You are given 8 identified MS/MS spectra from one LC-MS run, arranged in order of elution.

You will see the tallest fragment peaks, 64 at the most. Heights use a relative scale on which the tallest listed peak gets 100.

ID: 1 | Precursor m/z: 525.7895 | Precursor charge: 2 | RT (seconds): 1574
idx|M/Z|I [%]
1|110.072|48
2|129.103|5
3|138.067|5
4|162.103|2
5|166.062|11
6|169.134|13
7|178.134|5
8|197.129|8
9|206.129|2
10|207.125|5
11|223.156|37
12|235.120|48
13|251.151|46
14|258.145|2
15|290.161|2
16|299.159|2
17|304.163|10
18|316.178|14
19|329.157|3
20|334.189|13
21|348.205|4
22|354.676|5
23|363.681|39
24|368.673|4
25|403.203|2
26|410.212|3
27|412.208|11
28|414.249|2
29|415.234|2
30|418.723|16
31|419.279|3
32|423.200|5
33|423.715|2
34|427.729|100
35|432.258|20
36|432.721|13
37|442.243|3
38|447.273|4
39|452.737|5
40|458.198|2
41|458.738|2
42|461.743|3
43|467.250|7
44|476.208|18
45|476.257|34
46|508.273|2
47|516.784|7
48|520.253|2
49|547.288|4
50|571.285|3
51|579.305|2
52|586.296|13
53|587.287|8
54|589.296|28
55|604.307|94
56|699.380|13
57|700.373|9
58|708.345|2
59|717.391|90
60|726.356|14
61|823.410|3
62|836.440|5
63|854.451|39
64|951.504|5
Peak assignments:
110.072 → imm(H)
129.103 → y1-H2O
169.134 → a2
197.129 → b2
207.125 → internal-PH-CO
223.156 → internal-HL-CO
235.120 → internal-PH
251.151 → internal-HL
258.145 → y2-H2O
316.178 → b3-H2O
329.157 → internal-GDR
334.189 → b3
348.205 → internal-PHL
414.249 → y3-H2O
415.234 → y3-NH3
418.723 → y7-H2O++
419.279 → a4
423.200 → internal-HLGD
427.729 → y7++
432.258 → y3
442.243 → internal-LGDR
447.273 → b4
452.737 → b8++
458.198 → internal-GDRE
467.250 → y8-H2O++
476.257 → y8++
516.784 → p-H2O++
520.253 → internal-PHLGD
547.288 → y4
586.296 → y5-H2O
604.307 → y5
699.380 → y6-H2O
717.391 → y6
836.440 → y7-H2O
854.451 → y7
951.504 → y8
Top candidate: VPHLGDREK
Confidence: 99%
Could also be: none found
Molecular formula: C45H75N15O14 | Precursor error: +2.5 ppm

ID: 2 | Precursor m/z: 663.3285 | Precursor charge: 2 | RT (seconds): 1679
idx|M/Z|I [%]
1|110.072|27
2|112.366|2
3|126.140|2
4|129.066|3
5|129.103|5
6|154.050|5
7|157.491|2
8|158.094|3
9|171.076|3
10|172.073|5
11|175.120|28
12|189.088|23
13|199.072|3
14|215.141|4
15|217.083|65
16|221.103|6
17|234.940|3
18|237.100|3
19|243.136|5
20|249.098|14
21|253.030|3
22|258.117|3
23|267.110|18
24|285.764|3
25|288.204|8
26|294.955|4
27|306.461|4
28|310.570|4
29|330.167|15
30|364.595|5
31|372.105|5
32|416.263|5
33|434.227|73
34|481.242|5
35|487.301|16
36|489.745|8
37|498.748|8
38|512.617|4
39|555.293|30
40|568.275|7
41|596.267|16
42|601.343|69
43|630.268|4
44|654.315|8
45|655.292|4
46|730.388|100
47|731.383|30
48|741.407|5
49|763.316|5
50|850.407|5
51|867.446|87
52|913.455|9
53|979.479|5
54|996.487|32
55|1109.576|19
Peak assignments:
110.072 → imm(H)
158.094 → y1-NH3
175.120 → y1
189.088 → a2
199.072 → b2-H2O
215.141 → internal-EL-CO
217.083 → b2
243.136 → internal-EL
249.098 → internal-EH-H2O
267.110 → internal-EH
288.204 → y2
330.167 → b3
416.263 → y3
434.227 → y7++
487.301 → y4
489.745 → y8-H2O++
498.748 → y8++
555.293 → y9++
568.275 → a5
596.267 → b5
601.343 → y5
730.388 → y6
867.446 → y7
996.487 → y8
1109.576 → y9
Top candidate: SELEHENAQLR
Confidence: 99%
Could also be: none found
Molecular formula: C54H88N18O21 | Precursor error: +4.0 ppm

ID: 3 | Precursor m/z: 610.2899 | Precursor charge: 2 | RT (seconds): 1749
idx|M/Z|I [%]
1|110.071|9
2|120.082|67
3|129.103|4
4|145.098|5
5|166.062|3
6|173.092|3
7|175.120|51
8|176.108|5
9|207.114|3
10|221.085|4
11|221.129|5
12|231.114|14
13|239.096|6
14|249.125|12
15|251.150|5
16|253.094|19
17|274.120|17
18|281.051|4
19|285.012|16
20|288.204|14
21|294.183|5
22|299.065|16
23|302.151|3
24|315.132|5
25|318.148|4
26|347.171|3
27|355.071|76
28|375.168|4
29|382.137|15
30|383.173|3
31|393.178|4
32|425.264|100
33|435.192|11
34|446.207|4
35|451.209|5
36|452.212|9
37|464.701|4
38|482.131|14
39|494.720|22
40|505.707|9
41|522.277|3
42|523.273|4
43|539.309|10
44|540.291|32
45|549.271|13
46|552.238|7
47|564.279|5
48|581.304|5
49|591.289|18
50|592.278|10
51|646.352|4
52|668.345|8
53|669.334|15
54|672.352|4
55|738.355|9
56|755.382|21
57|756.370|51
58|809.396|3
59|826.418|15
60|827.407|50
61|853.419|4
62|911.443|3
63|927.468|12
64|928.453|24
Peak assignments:
110.071 → imm(H)
120.082 → imm(F)
145.098 → internal-TA-CO
173.092 → internal-TA
175.120 → y1
221.129 → internal-FT-CO
231.114 → internal-FT-H2O
249.125 → internal-FT
251.150 → internal-HL
253.094 → internal-N[Deamidated]H
274.120 → b3-H2O
288.204 → y2
375.168 → b4-H2O
382.137 → internal-EN[Deamidated]H
393.178 → b4
425.264 → y3
446.207 → b5-H2O
522.277 → y4-H2O
540.291 → y4
669.334 → y5
738.355 → y6-H2O
756.370 → y6
809.396 → y7-H2O
827.407 → y7
928.453 → y8
Top candidate: GSFTASEN[Deamidated]HLR
Confidence: 99%
Could also be: none found
Molecular formula: C51H78N16O19 | Precursor error: +1.9 ppm

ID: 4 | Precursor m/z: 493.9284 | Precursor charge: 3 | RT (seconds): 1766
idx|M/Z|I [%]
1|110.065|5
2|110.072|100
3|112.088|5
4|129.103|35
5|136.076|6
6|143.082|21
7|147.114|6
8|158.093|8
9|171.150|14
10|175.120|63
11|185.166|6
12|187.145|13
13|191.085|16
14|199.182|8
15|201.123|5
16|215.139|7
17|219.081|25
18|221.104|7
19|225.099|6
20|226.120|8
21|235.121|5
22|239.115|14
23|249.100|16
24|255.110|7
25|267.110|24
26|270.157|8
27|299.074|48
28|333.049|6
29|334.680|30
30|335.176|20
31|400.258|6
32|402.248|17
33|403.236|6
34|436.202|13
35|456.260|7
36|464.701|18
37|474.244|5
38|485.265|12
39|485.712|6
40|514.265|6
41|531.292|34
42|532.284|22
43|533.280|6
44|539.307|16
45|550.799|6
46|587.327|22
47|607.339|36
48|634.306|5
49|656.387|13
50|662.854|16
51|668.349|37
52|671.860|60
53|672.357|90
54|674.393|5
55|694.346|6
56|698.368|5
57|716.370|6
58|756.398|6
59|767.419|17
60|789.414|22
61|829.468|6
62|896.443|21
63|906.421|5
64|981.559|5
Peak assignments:
110.072 → imm(H)
112.088 → imm(R-NH3)
158.093 → y1-NH3
175.120 → y1
239.115 → a2
249.100 → b2-H2O
267.110 → b2
474.244 → y4
514.265 → internal-EIDR
550.799 → y9++
587.327 → y5
607.339 → y10++
662.854 → y11-H2O++
671.860 → y11++
672.357 → y11++ 13C
716.370 → y6
Top candidate: HEIDRLELQNGR
Confidence: 99%
Could also be: none found
Molecular formula: C61H102N22O21 | Precursor error: +3.0 ppm

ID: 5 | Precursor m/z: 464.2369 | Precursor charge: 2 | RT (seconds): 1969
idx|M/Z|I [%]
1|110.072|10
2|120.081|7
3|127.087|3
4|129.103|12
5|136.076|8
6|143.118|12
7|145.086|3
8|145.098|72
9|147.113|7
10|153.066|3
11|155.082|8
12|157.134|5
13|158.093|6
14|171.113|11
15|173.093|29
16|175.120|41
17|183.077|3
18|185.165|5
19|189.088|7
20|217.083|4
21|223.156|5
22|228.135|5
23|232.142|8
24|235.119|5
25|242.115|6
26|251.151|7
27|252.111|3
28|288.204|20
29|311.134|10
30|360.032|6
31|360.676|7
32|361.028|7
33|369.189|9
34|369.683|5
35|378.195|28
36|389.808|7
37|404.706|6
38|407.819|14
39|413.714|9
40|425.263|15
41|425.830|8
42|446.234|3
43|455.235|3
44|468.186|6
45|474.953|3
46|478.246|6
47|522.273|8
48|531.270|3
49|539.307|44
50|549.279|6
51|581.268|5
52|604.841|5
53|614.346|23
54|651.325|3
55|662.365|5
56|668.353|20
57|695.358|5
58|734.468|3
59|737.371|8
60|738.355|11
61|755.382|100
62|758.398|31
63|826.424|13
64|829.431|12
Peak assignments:
110.072 → imm(H)
145.098 → a2
155.082 → b2-H2O
158.093 → y1-NH3
173.093 → b2
175.120 → y1
189.088 → internal-SE-CO
217.083 → internal-SE
223.156 → internal-HL-CO
242.115 → b3-H2O
251.151 → internal-HL
252.111 → internal-NH
288.204 → y2
369.189 → y6-H2O++
369.683 → y6-NH3++
378.195 → y6++
404.706 → y7-H2O++
413.714 → y7++
425.263 → y3
455.235 → p-H2O++
468.186 → internal-SENH
539.307 → y4
651.325 → y5-NH3
668.353 → y5
737.371 → y6-H2O
738.355 → y6-NH3
755.382 → y6
826.424 → y7
Top candidate: TASENHLR
Confidence: 99%
Could also be: none found
Molecular formula: C37H62N14O14 | Precursor error: +2.4 ppm

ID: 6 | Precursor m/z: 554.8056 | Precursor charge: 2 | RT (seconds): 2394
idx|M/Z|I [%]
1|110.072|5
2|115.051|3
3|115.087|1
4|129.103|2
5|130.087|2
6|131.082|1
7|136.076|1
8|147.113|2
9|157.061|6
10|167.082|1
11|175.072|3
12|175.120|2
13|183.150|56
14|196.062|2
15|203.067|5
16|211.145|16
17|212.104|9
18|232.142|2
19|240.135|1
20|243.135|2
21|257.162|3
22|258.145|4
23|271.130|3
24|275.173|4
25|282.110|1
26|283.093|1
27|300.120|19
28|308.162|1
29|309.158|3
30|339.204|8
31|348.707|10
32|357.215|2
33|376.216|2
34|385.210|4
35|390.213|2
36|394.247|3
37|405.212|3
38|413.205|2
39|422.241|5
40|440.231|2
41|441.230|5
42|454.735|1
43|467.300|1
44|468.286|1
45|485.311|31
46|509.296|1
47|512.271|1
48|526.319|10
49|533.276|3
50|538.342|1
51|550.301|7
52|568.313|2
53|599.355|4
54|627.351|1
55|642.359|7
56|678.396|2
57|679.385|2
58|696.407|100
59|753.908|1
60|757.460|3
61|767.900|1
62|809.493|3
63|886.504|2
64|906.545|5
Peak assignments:
129.103 → y1-H2O
130.087 → y1-NH3
147.113 → y1
175.072 → a2
183.150 → internal-PI-CO
203.067 → b2
211.145 → internal-PI
212.104 → internal-PN
257.162 → y2-H2O
258.145 → y2-NH3
275.173 → y2
282.110 → b3-H2O
300.120 → b3
309.158 → internal-PNP
339.204 → internal-PLQ
348.707 → y6++
385.210 → a4
413.205 → b4
422.241 → internal-PIPN
467.300 → y4-H2O
468.286 → y4-NH3
485.311 → y4
550.301 → internal-PNPLQ
599.355 → y5
679.385 → y6-NH3
696.407 → y6
809.493 → y7
906.545 → y8
Top candidate: SDPIPNPLQK
Confidence: 99%
Could also be: none found
Molecular formula: C49H81N13O16 | Precursor error: +3.8 ppm

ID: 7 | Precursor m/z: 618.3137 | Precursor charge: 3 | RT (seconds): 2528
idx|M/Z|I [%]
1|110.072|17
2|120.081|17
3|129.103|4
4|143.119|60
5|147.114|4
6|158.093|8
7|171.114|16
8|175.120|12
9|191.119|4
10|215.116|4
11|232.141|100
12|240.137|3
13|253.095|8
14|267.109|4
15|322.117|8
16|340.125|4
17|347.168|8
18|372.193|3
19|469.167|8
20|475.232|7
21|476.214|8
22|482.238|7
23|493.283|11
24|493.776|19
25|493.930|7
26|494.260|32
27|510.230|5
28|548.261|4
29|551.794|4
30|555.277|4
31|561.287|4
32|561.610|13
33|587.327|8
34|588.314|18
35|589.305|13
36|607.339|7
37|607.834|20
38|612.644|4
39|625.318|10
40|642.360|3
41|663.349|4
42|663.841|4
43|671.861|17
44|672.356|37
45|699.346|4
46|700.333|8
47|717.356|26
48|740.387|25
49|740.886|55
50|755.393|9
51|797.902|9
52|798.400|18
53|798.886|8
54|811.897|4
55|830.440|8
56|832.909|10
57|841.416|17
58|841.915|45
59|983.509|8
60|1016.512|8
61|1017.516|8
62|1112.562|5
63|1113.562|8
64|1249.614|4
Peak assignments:
110.072 → imm(H)
143.119 → a2
158.093 → y1-NH3
171.114 → b2
175.120 → y1
215.116 → y2-NH3
232.141 → y2
240.137 → b3-H2O
253.095 → internal-DH
267.109 → internal-HE
322.117 → internal-SDH-H2O
340.125 → internal-SDH
347.168 → y3
469.167 → internal-SDHE
475.232 → y4
482.238 → a5
493.776 → y8++
510.230 → b5
561.610 → y14+++
588.314 → y5
607.834 → y10++
612.644 → p-NH3+++
663.349 → y11-H2O++
663.841 → y11-NH3++
672.356 → y11++
699.346 → y6-H2O
700.333 → y6-NH3
717.356 → y6
740.886 → y12++
798.400 → y13++
830.440 → y7
832.909 → y14-H2O++
841.915 → y14++
Top candidate: GLSDHEIDRLELQN[Deamidated]GR
Confidence: 99%
Could also be: none found
Molecular formula: C76H125N25O29 | Precursor error: +6.3 ppm

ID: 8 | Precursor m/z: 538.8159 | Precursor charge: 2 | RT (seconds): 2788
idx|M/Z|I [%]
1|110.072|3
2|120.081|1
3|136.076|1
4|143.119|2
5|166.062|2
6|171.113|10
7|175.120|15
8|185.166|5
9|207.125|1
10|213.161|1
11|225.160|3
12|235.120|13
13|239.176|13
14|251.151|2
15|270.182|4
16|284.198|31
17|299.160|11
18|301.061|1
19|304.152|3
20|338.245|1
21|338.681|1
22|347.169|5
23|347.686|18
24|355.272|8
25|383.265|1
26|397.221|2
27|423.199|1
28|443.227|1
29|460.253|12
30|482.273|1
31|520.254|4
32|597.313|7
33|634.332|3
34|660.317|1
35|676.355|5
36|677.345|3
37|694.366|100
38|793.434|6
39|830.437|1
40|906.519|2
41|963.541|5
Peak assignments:
110.072 → imm(H)
143.119 → a2
171.113 → b2
175.120 → y1
185.166 → internal-LV-CO
207.125 → internal-PH-CO
213.161 → internal-LV
235.120 → internal-PH
251.151 → internal-HL
270.182 → internal-GLV
284.198 → b3
299.160 → y5++
338.681 → y6-H2O++
347.169 → y3
347.686 → y6++
355.272 → a4
383.265 → b4
397.221 → y7++
423.199 → internal-HLGD
443.227 → y4-NH3
460.253 → y4
482.273 → y9++
520.254 → internal-PHLGD
597.313 → y5
676.355 → y6-H2O
677.345 → y6-NH3
694.366 → y6
793.434 → y7
906.519 → y8
963.541 → y9
Top candidate: IGLVPHLGDR
Confidence: 99%
Could also be: none found
Molecular formula: C48H81N15O13 | Precursor error: +3.2 ppm

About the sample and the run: The sample is from Homo sapiens. How were the ions fragmented? By HCD.